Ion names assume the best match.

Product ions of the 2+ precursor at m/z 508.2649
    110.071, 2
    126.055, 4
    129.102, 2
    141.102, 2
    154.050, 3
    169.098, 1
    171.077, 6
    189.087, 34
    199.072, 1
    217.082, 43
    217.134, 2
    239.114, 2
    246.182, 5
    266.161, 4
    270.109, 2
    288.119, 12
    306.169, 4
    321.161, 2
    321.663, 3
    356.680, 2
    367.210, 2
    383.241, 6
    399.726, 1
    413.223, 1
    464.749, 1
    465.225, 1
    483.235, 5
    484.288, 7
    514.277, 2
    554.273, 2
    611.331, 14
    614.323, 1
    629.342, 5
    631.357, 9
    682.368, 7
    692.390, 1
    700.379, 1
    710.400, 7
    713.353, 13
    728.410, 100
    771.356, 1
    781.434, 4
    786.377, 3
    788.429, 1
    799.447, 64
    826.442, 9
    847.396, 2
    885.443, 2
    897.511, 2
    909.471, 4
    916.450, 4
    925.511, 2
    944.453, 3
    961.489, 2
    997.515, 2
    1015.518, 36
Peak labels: y2 +KV (246.182); y3 +H (383.241); y4 +T (484.288); y5 +F (631.357); y6 +P (728.410); y7 +A (799.447); y8^2 +E (464.749); b2 +SE (217.082); b3 +A (288.119); y6-H2O (710.400); y7-H2O (781.434); b2-H2O (199.072); b3-H2O (270.109); a2 (189.087); precursor (1015.518); internal-AP-CO (141.102); internal-AP (169.098); internal-TH (239.114); internal-HK (266.161); internal-THK (367.210); internal-PFTH (483.235); internal-FTHK (514.277); internal-PFTHK (611.331); Imm-H (110.071)
Putative peptide: SEAPFTHKV, very high
Formula: C46H70N12O14 | Backbone bonds with an ion: 7 of 8 | Protein's organism: Homo sapiens | Precursor neutral mass: 1014.515 Da | Stretches of unproven order: K8-V9

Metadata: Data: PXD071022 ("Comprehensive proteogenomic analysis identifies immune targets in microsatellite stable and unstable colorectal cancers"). Sample origin: Homo sapiens. Sample details: material: primary tumor tissue (large intestine); clinical group: mucinous adenocarcinoma; extract: HLA class I peptides (W6/32 immunoprecipitation). Note that the peptides were measured with no protease digestion. The peptides were measured on Orbitrap Ascend.